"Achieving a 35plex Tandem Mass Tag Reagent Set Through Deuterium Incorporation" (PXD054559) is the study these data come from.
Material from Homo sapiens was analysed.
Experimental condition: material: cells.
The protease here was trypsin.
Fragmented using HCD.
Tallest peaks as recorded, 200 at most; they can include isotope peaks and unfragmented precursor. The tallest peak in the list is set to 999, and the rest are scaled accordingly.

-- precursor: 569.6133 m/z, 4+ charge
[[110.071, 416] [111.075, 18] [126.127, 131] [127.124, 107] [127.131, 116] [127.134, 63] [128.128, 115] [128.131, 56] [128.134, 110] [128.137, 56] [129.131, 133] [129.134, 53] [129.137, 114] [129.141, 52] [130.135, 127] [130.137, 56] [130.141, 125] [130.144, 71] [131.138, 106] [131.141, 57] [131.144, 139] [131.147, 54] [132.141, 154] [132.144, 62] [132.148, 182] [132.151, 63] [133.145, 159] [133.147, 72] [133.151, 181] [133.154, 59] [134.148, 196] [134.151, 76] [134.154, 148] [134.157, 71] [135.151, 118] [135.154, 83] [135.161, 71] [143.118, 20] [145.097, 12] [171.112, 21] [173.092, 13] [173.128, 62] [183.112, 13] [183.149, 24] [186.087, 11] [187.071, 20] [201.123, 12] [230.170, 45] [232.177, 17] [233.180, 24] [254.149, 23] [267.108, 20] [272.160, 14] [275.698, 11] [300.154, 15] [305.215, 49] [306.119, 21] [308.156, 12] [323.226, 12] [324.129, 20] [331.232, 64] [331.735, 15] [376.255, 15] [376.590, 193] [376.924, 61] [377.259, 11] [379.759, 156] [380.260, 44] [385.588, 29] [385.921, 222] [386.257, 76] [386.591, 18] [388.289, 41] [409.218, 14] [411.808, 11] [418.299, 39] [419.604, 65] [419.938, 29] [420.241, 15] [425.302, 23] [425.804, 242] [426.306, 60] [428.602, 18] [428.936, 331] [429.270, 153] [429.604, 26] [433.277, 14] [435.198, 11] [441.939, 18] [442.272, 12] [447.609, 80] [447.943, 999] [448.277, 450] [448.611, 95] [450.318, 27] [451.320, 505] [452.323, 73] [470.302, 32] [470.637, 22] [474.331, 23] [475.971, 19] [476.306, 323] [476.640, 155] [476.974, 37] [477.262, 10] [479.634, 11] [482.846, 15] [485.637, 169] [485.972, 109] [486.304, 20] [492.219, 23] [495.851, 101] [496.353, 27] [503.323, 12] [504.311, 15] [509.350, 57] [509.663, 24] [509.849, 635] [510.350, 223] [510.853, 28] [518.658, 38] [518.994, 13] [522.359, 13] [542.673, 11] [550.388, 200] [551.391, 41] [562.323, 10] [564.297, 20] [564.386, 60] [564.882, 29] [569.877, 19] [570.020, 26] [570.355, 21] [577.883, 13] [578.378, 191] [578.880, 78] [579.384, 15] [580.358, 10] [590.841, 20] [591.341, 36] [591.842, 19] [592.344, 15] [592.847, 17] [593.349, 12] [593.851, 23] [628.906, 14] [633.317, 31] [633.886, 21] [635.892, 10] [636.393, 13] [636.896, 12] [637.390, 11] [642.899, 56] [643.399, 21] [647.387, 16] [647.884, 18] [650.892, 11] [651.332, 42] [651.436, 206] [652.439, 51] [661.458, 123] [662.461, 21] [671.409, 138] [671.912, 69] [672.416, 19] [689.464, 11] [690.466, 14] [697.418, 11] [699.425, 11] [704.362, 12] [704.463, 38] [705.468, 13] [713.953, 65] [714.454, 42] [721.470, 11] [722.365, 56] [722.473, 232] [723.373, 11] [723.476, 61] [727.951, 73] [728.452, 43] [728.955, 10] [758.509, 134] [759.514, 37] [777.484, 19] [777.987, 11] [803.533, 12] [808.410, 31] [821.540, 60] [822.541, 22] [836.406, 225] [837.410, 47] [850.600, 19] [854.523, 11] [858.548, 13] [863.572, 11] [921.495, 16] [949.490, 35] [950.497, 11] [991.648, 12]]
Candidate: (+304.21)-LK(+304.21)PAHEGLVATVK(+304.21) (99%)
Calculated monoisotopic mass: 2274.4245 Da
Precursor mass error: -0.2 ppm
Matched intensity: 75%
Cleavages seen: 12 of 12
Protein: Nuclear receptor corepressor 2 (NCOR2, Q9Y618)
Organism: Homo sapiens
Order not fixed by the main ion series: none
Ion assignments:
  447.943 b7³⁺
  509.849 b4²⁺
  451.320 y1
  448.277 b7³⁺ iso1
  110.071 Imm-H
  428.936 b6³⁺
  425.804 b2²⁺
  722.473 y4
  510.350 b4²⁺ iso1
  385.921 b5³⁺
  651.436 y3
  550.388 y2
  134.148 reporter ion
  578.378 b5²⁺
  132.148 reporter ion
  133.151 reporter ion
  485.637 b8³⁺
  133.145 reporter ion
  132.141 reporter ion
  429.270 b6³⁺ iso1
  134.154 reporter ion
  131.144 reporter ion
  671.409 b7²⁺
  129.131 reporter ion
  126.127 reporter ion
  130.135 reporter ion
  130.141 reporter ion
  135.151 reporter ion
  127.131 reporter ion
  128.128 reporter ion
  129.137 reporter ion
  128.134 reporter ion
  485.972 b8³⁺ iso1
  127.124 reporter ion
  131.138 reporter ion
  448.611 b7³⁺ iso2
  135.154 reporter ion
  578.880 b5²⁺ iso1
  134.151 reporter ion
  386.257 b5³⁺ iso1
  727.951 b8²⁺
  452.323 y1 iso1
  133.147 reporter ion
  135.161 reporter ion
  130.144 reporter ion
  134.157 reporter ion
  671.912 b7²⁺ iso1
  132.151 reporter ion
  127.134 reporter ion
  132.144 reporter ion
  173.128 int(TV-CO)
  723.476 y4 iso1
  426.306 b2²⁺ iso1
  821.540 y5
  133.154 reporter ion
  131.141 reporter ion
  642.899 b6²⁺
  128.131 reporter ion
  130.137 reporter ion
  128.137 reporter ion
  131.147 reporter ion
  129.134 reporter ion
  129.141 reporter ion
  652.439 y3 iso1
  305.215 whole tag
  728.452 b8²⁺ iso1
  551.391 y2 iso1
  418.299 b1
  518.658 b9³⁺
  704.463 y4-H2O
  510.853 b4²⁺ iso2
  429.604 b6³⁺ iso2
  254.149 int(VAT-H2O)
  474.331 b3²⁺
  492.219 int(PAHEG)
  822.541 y5 iso1
  306.119 int(HEG-H2O)
  643.399 b6²⁺ iso1
  171.112 int(GL)
  267.108 int(HE)
  143.118 int(GL-CO)
  486.304 b8³⁺ iso2
  187.071 int(EG)
  324.129 int(HEG)
  777.484 b9²⁺
  850.600 b2
  672.416 b7²⁺ iso2
  111.075 Imm-H iso1
  386.591 b5³⁺ iso2
  300.154 int(EGL)
  579.384 b5²⁺ iso2
  272.160 int(VAT)
  705.468 y4-H2O iso1
  173.092 int(AT)
  183.112 int(TV-H2O)
  518.994 b9³⁺ iso1
  145.097 int(AT-CO)
  991.648 y7
  201.123 int(TV)
  803.533 y5-H2O
  435.198 int(PAHE)
  275.698 y2²⁺
  854.523 b11-H2O²⁺
  777.987 b9²⁺ iso1
  728.955 b8²⁺ iso2